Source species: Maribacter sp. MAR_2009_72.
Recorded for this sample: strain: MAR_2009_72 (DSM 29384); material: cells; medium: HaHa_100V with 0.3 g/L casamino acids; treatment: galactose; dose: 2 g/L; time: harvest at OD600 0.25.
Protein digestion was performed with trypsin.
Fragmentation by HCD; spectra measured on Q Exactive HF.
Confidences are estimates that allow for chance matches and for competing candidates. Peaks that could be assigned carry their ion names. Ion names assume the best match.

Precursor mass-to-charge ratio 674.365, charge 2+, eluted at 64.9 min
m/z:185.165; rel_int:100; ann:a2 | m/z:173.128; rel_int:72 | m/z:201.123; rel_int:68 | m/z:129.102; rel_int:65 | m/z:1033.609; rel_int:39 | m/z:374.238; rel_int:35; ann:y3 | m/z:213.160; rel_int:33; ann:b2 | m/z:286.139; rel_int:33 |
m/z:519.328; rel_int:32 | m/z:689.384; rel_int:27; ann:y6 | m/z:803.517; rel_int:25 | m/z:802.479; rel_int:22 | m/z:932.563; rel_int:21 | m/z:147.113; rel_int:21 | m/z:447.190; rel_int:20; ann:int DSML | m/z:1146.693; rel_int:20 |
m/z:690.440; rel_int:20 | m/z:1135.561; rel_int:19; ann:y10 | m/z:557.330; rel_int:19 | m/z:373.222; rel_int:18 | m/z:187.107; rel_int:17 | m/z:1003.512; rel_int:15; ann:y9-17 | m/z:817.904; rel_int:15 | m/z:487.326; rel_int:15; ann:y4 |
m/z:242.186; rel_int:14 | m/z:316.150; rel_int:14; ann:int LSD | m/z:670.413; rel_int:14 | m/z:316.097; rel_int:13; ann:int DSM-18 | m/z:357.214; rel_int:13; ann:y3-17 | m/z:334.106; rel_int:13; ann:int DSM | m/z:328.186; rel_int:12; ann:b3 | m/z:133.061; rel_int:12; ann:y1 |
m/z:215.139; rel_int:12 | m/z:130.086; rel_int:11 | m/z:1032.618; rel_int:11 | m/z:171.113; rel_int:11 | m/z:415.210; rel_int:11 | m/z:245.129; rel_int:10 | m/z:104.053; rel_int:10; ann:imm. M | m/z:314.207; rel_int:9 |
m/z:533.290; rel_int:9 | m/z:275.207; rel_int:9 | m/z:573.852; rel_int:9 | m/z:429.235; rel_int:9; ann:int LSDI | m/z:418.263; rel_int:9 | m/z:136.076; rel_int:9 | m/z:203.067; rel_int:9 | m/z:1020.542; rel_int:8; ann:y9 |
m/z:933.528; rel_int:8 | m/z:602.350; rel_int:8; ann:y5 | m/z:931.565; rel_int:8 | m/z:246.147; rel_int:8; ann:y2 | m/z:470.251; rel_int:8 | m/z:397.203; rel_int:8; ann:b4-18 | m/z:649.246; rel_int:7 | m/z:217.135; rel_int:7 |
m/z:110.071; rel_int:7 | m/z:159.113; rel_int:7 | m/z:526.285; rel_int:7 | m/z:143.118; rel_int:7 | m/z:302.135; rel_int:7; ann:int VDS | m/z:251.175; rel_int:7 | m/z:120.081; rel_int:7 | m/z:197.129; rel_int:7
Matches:
1. LVDSMLSDIKLN (prob. 0.99)
PTMs: none
Formula: C58H102N14O20S
Calculated monoisotopic mass: 1346.7116 Da
Bond coverage: 8 of 11
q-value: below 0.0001
Neutral mass: 1346.715 Da